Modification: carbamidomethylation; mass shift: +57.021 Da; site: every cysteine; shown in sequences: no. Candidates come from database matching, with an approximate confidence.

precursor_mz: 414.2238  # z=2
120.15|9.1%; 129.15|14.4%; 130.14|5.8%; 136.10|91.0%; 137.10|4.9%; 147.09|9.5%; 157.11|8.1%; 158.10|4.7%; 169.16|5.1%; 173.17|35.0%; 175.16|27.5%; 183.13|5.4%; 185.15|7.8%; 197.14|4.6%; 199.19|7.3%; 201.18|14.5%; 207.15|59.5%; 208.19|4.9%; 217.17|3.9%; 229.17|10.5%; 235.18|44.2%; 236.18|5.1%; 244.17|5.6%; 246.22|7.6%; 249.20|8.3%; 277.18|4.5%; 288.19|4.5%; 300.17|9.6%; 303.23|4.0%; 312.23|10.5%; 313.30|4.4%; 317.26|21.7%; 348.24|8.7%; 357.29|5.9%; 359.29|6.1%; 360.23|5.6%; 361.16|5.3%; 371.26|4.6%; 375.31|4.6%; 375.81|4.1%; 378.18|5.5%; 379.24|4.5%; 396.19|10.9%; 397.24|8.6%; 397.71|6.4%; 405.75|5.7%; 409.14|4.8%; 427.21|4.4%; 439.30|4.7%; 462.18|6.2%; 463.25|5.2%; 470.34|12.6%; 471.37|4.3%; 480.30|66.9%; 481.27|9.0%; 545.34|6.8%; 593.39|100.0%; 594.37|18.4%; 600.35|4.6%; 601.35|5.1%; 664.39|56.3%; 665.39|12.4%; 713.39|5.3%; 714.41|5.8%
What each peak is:
m/z 175.16: y1
m/z 246.22: y2
m/z 317.26: y3
m/z 480.30: y4
m/z 593.39: y5
m/z 664.39: y6
m/z 235.18: b2
m/z 348.24: b3
m/z 157.11: y1-H2O
m/z 229.17: y2-NH3
m/z 300.17: y3-NH3
m/z 217.17: b2-H2O
m/z 207.15: a2
m/z 481.27: y4 M+1
m/z 594.37: y5 M+1
m/z 665.39: y6 M+1
Interpretation: YALYAAR
Probability: 99%
Mods: none; Elemental formula: C39H58N10O10; Theoretical neutral mass: 826.4337 Da; Error: -0.8 ppm; Intensity explained: 53%; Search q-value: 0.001; Order taken from the database: none

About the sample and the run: The material is from Homo sapiens. Proteins were subjected to digestion with trypsin. Measured on Orbitrap Fusion Lumos (HCD). Fragment tolerance: 0.5 m/z.